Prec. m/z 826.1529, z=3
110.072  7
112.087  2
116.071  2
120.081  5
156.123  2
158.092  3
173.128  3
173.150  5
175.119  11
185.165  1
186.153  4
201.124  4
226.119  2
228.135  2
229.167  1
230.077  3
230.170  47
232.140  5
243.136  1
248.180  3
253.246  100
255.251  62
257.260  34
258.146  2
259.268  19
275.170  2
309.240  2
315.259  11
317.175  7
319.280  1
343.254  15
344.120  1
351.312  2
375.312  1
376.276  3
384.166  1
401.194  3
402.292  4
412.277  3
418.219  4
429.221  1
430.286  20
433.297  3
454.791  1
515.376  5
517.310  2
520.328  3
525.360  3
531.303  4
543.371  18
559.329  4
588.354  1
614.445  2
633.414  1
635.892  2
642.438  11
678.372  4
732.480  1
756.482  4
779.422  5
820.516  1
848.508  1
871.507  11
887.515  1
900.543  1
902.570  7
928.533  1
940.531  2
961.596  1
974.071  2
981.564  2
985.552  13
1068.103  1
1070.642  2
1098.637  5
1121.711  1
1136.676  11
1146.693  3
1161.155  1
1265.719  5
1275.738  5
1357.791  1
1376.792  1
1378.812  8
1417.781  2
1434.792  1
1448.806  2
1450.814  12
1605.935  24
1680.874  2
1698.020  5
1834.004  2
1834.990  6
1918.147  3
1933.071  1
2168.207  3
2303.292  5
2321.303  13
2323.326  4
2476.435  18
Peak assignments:
y1: 175.119
y2: 232.140
y3: 418.219
y4: 531.303
y5: 678.372
y6: 779.422
y7: 1136.676
y8: 1265.719
y9: 1378.812
y12: 1605.935
y14: 1834.990
b1: 343.254
b2: 430.286
b3: 543.371
b4: 642.438
b5: 756.482
b6: 871.507
b7: 928.533
b8: 985.552
b9: 1098.637
b12: 1698.020
y1-NH3: 158.092
y3-NH3: 401.194
b2-H2O: 412.277
b3-H2O: 525.360
a1: 315.259
a2: 402.292
a3: 515.376
a4: 614.445
a9: 1070.642
p: 2476.435
int. GGI: 228.135
int. DGG: 230.077
int. NDGG: 344.120
int. EK(+229.16)T: 588.354
immonium R-NH3: 112.087
immonium F: 120.081
whole tag: 230.170
Proposed peptide: (+229.16)-LSLVNDGGIIEK(+229.16)TFLWGR (high, 99%)
Chemical formula: C109[13C]8H188N26[15N]2O30
Theoretical neutral mass: 2475.4255 Da
Precursor mass error: +4.6 ppm
Matched intensity: 45%
Measured neutral mass: 2475.437 Da
Residues whose order the peaks leave open: none

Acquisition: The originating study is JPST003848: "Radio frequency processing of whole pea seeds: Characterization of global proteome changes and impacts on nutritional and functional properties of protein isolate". Taxon: Lathyrus oleraceus subsp. oleraceus. The protein sample was treated with trypsin for digestion. Spectra from Q Exactive.